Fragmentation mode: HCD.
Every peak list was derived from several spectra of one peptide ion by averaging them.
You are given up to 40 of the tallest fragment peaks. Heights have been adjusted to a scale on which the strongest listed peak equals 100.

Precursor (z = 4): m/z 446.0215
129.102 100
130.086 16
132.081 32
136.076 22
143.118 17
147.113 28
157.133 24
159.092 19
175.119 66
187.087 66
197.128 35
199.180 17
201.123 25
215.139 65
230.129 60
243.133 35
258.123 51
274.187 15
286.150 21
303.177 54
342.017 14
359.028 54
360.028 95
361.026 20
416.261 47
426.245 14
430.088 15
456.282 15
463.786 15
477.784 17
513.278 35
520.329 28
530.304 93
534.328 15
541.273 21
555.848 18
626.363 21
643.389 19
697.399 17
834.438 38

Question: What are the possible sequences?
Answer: KVLDSKPSVLALNIQR
Match confidence: almost certain, 99%

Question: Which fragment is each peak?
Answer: y1 = 175.119, y2 = 303.177, y3 = 416.261, y4 = 530.304, y5 = 643.389, b4 = 456.282, b9 2+ = 477.784, b10 2+ = 534.328, y2-NH3 = 286.150, y4-NH3 = 513.278, y6-NH3 = 697.399

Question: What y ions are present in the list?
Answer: y1, y2, y3, y4 and y5.

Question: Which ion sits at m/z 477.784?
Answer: m/z 477.784 is labelled b9 2+, which refers to the first 9 residues (KVLDSKPSV), charge 2+.

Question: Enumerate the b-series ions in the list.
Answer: b4, b9 and b10.

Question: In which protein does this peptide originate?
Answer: Periplasmic serine endoprotease DegP (degP, P0C0V0), residues 449 to 464.